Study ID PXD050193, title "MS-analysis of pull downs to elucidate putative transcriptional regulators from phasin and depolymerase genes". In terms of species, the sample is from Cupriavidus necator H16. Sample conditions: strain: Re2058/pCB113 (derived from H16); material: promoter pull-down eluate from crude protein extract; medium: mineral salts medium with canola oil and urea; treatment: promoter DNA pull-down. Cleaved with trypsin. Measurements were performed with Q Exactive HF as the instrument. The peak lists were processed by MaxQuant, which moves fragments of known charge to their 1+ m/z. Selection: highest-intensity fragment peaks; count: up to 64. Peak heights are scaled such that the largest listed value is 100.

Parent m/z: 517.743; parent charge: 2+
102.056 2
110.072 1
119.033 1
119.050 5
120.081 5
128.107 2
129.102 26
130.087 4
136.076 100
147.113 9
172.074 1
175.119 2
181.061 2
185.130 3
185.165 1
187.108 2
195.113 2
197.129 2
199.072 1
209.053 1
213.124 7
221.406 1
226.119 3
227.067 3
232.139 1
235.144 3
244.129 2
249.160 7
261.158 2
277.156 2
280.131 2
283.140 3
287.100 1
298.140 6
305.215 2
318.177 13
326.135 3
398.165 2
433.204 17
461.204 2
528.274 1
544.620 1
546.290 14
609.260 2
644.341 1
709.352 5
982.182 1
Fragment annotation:
147.113 y1 +K
261.158 y2 +N
318.177 y3 +G
433.204 y4 +D
546.290 y5 +L
709.352 y6 +Y
227.067 b2 +[-17.0265]-QD
326.135 b3 +V
129.102 y1-H2O
130.087 y1-NH3
244.129 y2-NH3
528.274 y5-H2O
209.053 b2-H2O
199.072 a2
298.140 a3
172.074 internal GN
249.160 internal YL-CO
277.156 internal YL
287.100 internal DGN
136.076 immonium Y
Ranking:
1. [-17.0265]-QDVYLDGNK (confidence 99%)
Modified residues: cyclisation to pyroglutamate on the N-terminus | Molecular formula: C45H67N11O17 | Monoisotopic mass: 1033.4716 Da | Share of listed intensity explained: 78% | Bond coverage: 7 of 8 | Stretches of unproven order: Q1-D2